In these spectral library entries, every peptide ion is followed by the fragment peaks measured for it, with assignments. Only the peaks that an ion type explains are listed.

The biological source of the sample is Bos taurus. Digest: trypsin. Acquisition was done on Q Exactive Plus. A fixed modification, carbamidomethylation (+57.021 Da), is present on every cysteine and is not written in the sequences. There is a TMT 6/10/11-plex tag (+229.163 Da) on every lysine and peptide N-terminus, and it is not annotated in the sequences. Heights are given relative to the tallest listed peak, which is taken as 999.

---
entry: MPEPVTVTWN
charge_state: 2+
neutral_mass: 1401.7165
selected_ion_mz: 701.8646
MZ: [1066.575,983.535,965.531,884.475,866.462,856.475,783.429,755.428,684.363,587.305,559.308,458.263,361.210,333.216,324.155,319.139,302.113,298.175,280.164,230.170,159.091,133.061,102.055]
ab: [134,79,65,174,162,47,241,126,47,600,51,37,372,88,67,86,301,86,205,812,999,37,56]
ann: ["b8-H2O","b7","b7-H2O","b6","b6-H2O","a6","b5","a5","b4","b3","a3","b2","b1","a1","internal PEP","y2","y2-NH3","internal PVT","internal PVT-H2O","whole tag","Imm-W","y1","Imm-E"]
ID confidence: firm, 99%

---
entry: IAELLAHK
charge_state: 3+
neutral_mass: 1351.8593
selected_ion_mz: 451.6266
MZ: [840.535,769.500,656.418,628.423,584.370,543.333,513.333,414.290,376.275,359.252,343.254,315.259,292.688,257.171,230.170,209.103,201.086,181.108,110.071,102.055]
ab: [52,145,506,83,219,713,285,190,848,30,188,94,109,485,999,41,38,27,710,44]
ann: ["b6","b5","b4","a4","y3","b3","y2","b2","y1","y1-NH3","b1","a1","y3^2+","y2^2+","whole tag","internal AH","internal AE","internal AH-CO","Imm-H","Imm-E"]
ID confidence: firm, 99%

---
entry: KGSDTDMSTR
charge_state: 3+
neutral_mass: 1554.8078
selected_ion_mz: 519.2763
MZ: [969.384,710.314,691.352,640.834,631.830,597.313,531.795,513.272,494.238,423.757,294.218,259.139,230.170,175.119,158.092,112.087,104.053]
ab: [92,215,80,90,78,120,999,94,570,519,57,95,474,521,178,103,99]
ann: ["y9","y6","b9^2+","b8^2+","b8-H2O^2+","b7^2+","b6^2+","prec-H2O^3+","y4","b4^2+","b1^2+","y2-NH3","whole tag","y1","y1-NH3","Imm-R-NH3","Imm-M"]
ID confidence: firm, 99%